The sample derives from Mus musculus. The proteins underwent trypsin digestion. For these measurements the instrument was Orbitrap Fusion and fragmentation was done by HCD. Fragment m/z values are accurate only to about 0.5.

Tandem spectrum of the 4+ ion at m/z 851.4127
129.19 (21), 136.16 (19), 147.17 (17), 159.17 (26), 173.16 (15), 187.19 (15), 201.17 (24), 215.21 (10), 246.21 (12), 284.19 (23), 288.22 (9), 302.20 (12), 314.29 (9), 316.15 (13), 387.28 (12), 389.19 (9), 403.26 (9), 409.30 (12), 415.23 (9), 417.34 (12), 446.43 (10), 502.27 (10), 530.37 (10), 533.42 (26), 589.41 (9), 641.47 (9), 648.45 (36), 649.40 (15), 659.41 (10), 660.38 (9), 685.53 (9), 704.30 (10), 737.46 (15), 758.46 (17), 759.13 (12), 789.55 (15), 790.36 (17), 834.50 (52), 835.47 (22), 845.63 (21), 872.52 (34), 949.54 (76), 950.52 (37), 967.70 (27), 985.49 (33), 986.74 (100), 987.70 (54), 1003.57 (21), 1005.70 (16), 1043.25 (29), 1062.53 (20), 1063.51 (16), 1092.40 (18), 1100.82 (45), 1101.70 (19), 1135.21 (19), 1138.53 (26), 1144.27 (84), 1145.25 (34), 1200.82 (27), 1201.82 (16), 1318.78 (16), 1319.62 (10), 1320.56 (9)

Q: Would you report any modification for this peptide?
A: No.

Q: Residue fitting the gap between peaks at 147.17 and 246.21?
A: The observed gap, 99.04, agrees with the residue mass of valine (V), 99.07.

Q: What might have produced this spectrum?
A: {"LSTIDESGSILSDISFDKTDESLDWDSSLVK": "99%"}

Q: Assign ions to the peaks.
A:
- y1, 147.17
- y2, 246.21
- y4, 446.43
- y5, 533.42
- y6, 648.45
- y7, 834.50
- y8, 949.54
- y9, 1062.53
- y17 2+, 986.74
- y18 2+, 1043.25
- y19 2+, 1100.82
- y20 2+, 1144.27
- y21 2+, 1200.82
- b2, 201.17
- b3, 302.20
- b4, 415.23
- b5, 530.37
- b6, 659.41
- b10, 1003.57
- b13, 1318.78
- b19 2+, 1005.70
- y1-H2O, 129.19
- y20-H2O 2+, 1135.21
- b3-H2O, 284.19
- b6-H2O, 641.47
- b9-H2O, 872.52
- b10-H2O, 985.49
- a2, 173.16
- a4, 387.28
- immonium W, 159.17
- y6 isotope, 649.40
- y7 isotope, 835.47
- y8 isotope, 950.52
- y9 isotope, 1063.51
- b13 isotope, 1319.62